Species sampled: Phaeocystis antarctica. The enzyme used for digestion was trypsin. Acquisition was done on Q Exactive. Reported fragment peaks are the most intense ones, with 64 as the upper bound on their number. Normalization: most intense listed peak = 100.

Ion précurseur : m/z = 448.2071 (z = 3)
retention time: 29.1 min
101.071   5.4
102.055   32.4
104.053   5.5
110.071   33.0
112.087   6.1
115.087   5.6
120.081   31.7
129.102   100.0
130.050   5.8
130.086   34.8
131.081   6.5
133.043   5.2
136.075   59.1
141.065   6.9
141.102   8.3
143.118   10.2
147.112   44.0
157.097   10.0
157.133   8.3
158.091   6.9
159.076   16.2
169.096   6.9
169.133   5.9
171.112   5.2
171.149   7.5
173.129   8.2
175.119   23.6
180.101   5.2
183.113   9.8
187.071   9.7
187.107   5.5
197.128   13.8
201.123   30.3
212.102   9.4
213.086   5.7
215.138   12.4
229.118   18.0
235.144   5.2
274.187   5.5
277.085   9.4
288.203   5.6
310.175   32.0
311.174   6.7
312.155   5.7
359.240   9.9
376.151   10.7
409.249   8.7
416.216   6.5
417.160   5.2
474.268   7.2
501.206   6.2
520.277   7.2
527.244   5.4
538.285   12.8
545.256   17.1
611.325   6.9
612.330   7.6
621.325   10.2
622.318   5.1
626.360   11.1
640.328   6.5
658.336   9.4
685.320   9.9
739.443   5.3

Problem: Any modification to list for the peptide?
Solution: Yes. Reportable: carbamidomethylation on C5.

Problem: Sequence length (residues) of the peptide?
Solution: Residue count: 11.

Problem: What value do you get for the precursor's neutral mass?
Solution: Take the m/z, subtract 1.00728, multiply what remains by 3, and you get 1341.599 Da.

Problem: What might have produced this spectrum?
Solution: VELDC[+57.0215]DHDAIR 0.99

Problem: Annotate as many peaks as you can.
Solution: 102.055 immonium E; 110.071 immonium H; 112.087 immonium R-NH3; 133.043 immonium C(cam); 158.091 y1-NH3; 175.119 y1; 201.123 a2; 229.118 b2; 288.203 y2; 359.240 y3; 474.268 y4; 501.206 y8²⁺; 611.325 y5

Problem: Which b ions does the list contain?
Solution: b2.

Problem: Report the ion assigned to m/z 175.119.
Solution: Ion y1 is the peak at m/z 175.119: the last residue (R), charge 1+.

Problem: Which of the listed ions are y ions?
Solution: y1, y2, y3, y4, y5 and y8.

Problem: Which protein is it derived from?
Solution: Phosphoribosyl-AMP cyclohydrolase domain-containing protein (PANT1444_LOCUS3466, A0A7S0E3V5), residues 86 to 96.